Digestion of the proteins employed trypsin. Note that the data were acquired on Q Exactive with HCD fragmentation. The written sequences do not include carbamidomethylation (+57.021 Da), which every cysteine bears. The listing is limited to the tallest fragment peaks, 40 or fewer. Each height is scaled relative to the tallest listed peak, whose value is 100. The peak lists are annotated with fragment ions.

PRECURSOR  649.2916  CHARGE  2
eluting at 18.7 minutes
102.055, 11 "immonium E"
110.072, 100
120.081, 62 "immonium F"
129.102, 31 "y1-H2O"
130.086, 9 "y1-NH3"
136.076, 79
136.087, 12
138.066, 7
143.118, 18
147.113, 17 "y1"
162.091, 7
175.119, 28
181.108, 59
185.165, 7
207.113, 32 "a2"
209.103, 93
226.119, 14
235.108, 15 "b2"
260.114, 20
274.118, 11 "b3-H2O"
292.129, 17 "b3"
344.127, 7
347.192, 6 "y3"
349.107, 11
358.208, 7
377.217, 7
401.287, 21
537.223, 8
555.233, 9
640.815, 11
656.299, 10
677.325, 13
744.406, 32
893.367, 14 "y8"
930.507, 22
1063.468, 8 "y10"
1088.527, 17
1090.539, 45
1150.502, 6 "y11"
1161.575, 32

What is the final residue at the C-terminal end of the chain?
Lysine [K].

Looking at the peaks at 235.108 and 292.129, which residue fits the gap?
Measured gap 57.021 versus residue mass 57.021: a match to glycine (G).

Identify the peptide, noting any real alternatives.
FSGIDDMNAAEK
Match probability: 0.99